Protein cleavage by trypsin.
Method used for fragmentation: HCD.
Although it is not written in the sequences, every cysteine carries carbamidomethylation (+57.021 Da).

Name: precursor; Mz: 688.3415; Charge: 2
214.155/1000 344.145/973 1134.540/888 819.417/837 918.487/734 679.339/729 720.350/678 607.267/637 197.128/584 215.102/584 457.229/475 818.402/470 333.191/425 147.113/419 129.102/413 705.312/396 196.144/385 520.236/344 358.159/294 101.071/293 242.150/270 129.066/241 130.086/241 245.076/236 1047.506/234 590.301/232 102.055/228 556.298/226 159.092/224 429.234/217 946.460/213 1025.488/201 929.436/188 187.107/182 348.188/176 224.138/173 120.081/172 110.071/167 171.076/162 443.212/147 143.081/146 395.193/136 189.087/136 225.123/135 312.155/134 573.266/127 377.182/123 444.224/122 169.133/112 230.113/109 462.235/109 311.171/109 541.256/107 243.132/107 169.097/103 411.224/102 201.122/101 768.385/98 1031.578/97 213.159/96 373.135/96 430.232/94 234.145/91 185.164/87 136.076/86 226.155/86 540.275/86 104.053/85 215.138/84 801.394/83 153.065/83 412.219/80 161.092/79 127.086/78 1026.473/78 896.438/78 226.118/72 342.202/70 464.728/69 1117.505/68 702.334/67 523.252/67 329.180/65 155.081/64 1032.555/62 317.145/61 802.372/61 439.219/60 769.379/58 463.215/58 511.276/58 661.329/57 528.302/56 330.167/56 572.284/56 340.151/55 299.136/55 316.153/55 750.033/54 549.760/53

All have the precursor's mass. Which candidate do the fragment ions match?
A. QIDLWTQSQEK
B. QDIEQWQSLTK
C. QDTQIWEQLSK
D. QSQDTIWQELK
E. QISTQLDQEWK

E, QISTQLDQEWK.

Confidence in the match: 90%
Ion assignments: y1 (147.113) | y2 (333.191) | y3 (462.235) | y5 (705.312) | y6 (818.402) | y7 (946.460) | y8 (1047.506) | y9 (1134.540) | b2 (242.150) | b3 (329.180) | b4 (430.232) | y1-18 (129.102) | y1-17 (130.086) | y3-18 (444.224) | y4-18 (572.284) | y4-17 (573.266) | y7-17 (929.436) | y7-18^2 (464.728) | y9-17 (1117.505) | b2-18 (224.138) | b2-17 (225.123) | b3-18 (311.171) | b3-17 (312.155) | b4-18 (412.219) | b5-18 (540.275) | b5-17 (541.256) | b7-18 (768.385) | b7-17 (769.379) | b8-18 (896.438) | b9-18 (1025.488) | b9-17 (1026.473) | a1 (101.071) | a2 (214.155) | parent-18^2 (679.339) | int. STQ-18 (299.136) | int. STQ (317.145) | int. DQE (373.135) | Imm-E (102.055) | Imm-W (159.092)
Looks chimeric with: VDEIVVLSGDNSK [z=2] - b2 (215.102) | y2 (234.145) | b3 (344.145) | y3 (348.188) | b4 (457.229) | y4 (463.215) | y5 (520.236) | b5 (556.298) | y6 (607.267) | y7 (720.350) | y8 (819.417) | y9 (918.487)